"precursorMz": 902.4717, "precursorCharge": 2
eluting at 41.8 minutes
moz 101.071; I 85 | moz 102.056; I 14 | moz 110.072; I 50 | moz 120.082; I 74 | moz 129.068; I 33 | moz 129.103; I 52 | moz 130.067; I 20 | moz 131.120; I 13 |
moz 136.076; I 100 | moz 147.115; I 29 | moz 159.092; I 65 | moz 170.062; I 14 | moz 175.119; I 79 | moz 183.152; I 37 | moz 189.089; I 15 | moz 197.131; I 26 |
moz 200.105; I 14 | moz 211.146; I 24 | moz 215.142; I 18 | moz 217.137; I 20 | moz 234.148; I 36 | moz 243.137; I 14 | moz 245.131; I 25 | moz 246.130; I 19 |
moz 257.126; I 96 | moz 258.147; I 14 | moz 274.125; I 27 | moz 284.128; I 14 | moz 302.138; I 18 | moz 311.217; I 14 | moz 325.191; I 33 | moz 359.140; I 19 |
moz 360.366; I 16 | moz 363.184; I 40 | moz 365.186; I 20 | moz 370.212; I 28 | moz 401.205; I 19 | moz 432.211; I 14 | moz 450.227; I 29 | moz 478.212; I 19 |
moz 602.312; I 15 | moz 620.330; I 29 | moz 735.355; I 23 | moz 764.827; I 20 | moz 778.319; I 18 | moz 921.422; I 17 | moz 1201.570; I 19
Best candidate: GAQLLDSVVWDGLTDSK, 99%
PTMs: none
Chemical formula: C79H126N20O28
Share of listed intensity explained: 43%
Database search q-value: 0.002
Peptide ends: one end was not made by the enzyme
Order taken from the database: G1-A2, L5-V9, G12-L13, T14-D15
Fragment assignments:
moz 101.071; I 85; assignment a2 | moz 102.056; I 14; assignment ? | moz 110.072; I 50; assignment ? | moz 120.082; I 74; assignment ? | moz 129.068; I 33; assignment b2 | moz 129.103; I 52; assignment y1-H2O | moz 130.067; I 20; assignment ? | moz 131.120; I 13; assignment ? |
moz 136.076; I 100; assignment ? | moz 147.115; I 29; assignment y1 | moz 159.092; I 65; assignment imm W | moz 170.062; I 14; assignment ? | moz 175.119; I 79; assignment ? | moz 183.152; I 37; assignment ? | moz 189.089; I 15; assignment ? | moz 197.131; I 26; assignment ? |
moz 200.105; I 14; assignment ? | moz 211.146; I 24; assignment ? | moz 215.142; I 18; assignment ? | moz 217.137; I 20; assignment ? | moz 234.148; I 36; assignment y2 | moz 243.137; I 14; assignment ? | moz 245.131; I 25; assignment ? | moz 246.130; I 19; assignment ? |
moz 257.126; I 96; assignment b3 | moz 258.147; I 14; assignment ? | moz 274.125; I 27; assignment ? | moz 284.128; I 14; assignment DSV-H2O internal | moz 302.138; I 18; assignment DSV internal | moz 311.217; I 14; assignment ? | moz 325.191; I 33; assignment ? | moz 359.140; I 19; assignment WDG internal |
moz 360.366; I 16; assignment ? | moz 363.184; I 40; assignment ? | moz 365.186; I 20; assignment ? | moz 370.212; I 28; assignment b4 | moz 401.205; I 19; assignment DSVV internal | moz 432.211; I 14; assignment y4-H2O | moz 450.227; I 29; assignment y4 | moz 478.212; I 19; assignment ? |
moz 602.312; I 15; assignment y6-H2O | moz 620.330; I 29; assignment y6 | moz 735.355; I 23; assignment y7 | moz 764.827; I 20; assignment ? | moz 778.319; I 18; assignment ? | moz 921.422; I 17; assignment y8 | moz 1201.570; I 19; assignment ?

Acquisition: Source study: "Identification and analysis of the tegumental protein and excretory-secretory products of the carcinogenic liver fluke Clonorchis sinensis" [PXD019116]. Organisms in this study: Rattus norvegicus and Clonorchis sinensis. Sample details: time: adult stage. The digest was prepared with trypsin. MS/MS acquired on LTQ Orbitrap Elite.